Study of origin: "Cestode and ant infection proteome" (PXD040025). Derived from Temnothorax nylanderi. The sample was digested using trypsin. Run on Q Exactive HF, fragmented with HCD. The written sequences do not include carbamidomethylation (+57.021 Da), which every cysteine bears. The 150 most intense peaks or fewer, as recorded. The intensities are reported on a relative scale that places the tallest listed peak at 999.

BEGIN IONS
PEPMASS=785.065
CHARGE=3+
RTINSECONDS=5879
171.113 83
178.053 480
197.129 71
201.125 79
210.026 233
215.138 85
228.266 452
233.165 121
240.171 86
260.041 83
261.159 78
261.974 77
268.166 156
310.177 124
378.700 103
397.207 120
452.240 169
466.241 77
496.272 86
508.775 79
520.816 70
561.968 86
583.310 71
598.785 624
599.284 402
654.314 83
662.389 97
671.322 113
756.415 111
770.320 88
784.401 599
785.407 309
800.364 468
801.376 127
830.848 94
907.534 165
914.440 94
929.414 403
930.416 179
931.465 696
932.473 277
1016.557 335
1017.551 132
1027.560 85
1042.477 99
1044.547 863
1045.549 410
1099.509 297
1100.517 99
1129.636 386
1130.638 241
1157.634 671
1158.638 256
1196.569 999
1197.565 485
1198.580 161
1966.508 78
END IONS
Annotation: 310.177 = y2; 496.272 = y4; 583.310 = y5; 800.364 = y7; 929.414 = y8; 1042.477 = y9; 1099.509 = y10; 1196.569 = y11; 598.785 = y11^2+; 931.465 = b8; 466.241 = b8^2+; 1044.547 = b9; 1157.634 = b10; 914.440 = b8-NH3; 201.125 = a2; 1016.557 = a9; 1129.636 = a10; 171.113 = internal GI; 233.165 = internal IF-CO; 261.159 = internal IF; 268.166 = internal LPG; 397.207 = internal PGIE; 599.284 = y11^2+ 13C; 930.416 = y8 13C; 932.473 = b8 13C; 1017.551 = a9 13C; 1045.549 = b9 13C; 1100.517 = y10 13C; 1130.638 = a10 13C; 1158.638 = b10 13C; 1197.565 = y11 13C
Top hit: EVDRGNIFLLPGIEGCSSVYK
Confidence: almost certain, 98%
Other contenders: none found
Modifications: only the fixed ones
Elemental formula: C104H165N27O33S
Share of listed intensity explained: 69%
Cleavages seen: 10 of 20
Precursor neutral mass: 2352.173 Da